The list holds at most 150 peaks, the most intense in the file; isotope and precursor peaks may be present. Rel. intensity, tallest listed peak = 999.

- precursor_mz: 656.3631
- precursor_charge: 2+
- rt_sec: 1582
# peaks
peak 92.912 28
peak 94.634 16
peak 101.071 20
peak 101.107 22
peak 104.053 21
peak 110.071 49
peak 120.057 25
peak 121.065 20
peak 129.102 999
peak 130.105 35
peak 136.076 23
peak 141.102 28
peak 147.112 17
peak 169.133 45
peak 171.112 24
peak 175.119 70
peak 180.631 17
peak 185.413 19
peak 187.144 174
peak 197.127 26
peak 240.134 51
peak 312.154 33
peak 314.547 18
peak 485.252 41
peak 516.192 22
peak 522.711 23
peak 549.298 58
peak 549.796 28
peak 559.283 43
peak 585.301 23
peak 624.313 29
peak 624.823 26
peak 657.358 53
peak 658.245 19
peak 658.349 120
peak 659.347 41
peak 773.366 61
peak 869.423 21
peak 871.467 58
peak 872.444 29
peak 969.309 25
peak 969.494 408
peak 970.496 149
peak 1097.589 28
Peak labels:
- y1, 175.119
- y5, 559.283
- y6, 658.349
- y7, 773.366
- y8, 872.444
- y9, 969.494
- y9 2+, 485.252
- y10, 1097.589
- y10 2+, 549.298
- b2-H2O, 197.127
- a2, 187.144
- internal PVD, 312.154
- imm(K), 101.107
- y10 2+ isotope, 549.796
- y6 isotope, 659.347
- y9 isotope, 970.496
Peptide candidates:
1. TIKPVDVSPAER, 0.99
PTMs: none
Elemental formula: C57H98N16O19
Calculated mass: 1310.7194 Da
Precursor mass error: -5.9 ppm
Share of listed intensity explained: 43%
Backbone bonds with an ion: 7 of 11
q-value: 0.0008
Order not fixed by the main ion series: T1-I2, S8-E11

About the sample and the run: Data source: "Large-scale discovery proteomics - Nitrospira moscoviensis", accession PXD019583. Material from Nitrospira moscoviensis was analysed. The sample: run type: fraction series; strain: M-1; genome: NZ_CP011801.1; material: cells; medium: NOB mineral salts medium with nitrite; setting: membrane bioreactor, steady state; extract: soluble protein fraction, high pH reversed-phase fractionated; fraction: high pH fraction 3. Digest: trypsin. Instrument used: Q Exactive.